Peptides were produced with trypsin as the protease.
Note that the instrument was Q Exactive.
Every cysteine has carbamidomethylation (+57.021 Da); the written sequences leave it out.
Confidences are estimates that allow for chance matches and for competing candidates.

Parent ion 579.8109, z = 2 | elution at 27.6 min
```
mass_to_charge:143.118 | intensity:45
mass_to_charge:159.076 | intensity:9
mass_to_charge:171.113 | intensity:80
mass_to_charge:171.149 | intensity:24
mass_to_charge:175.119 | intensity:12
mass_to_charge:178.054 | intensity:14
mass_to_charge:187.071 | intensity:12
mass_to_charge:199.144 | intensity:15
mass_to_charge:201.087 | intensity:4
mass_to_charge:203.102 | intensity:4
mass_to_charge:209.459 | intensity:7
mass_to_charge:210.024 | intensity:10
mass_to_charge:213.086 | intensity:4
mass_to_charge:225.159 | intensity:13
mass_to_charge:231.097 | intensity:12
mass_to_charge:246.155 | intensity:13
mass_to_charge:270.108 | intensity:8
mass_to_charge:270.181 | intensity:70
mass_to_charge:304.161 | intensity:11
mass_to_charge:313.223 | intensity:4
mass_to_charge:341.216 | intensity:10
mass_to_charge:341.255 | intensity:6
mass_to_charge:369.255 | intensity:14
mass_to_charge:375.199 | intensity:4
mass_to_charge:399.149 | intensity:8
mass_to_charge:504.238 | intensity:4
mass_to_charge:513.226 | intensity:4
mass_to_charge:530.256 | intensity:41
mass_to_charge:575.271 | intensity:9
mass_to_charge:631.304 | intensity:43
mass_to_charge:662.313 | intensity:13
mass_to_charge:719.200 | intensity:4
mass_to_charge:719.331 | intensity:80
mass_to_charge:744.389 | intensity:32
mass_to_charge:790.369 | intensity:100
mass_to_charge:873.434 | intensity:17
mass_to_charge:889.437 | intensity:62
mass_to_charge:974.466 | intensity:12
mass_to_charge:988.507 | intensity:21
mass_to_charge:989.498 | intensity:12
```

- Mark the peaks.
  175.119: y1 +R, 246.155: y2 +A, 375.199: y3 +E, 504.238: y4 +E, 575.271: y5 +A, 662.313: y6 +S, 719.331: y7 +G, 790.369: y8 +A, 889.437: y9 +V, 988.507: y10 +V, 171.113: b2 +AV, 270.181: b3 +V, 369.255: b4 +V, 143.118: a2, 341.255: a4, 159.076: int(SA), 171.149: int(VV-CO), 199.144: int(VV), 201.087: int(AE)

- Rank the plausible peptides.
  AVVVAGSAEEAR
Estimated confidence: 99%
Other possibilities: none
Further peaks fit a co-eluting peptide: GETELTPEER, charge 2, m/z 580.77; its peaks: 187.071: b2, 304.161: y2, 530.256: y4, 631.304: y5, 744.389: y6, 873.434: y7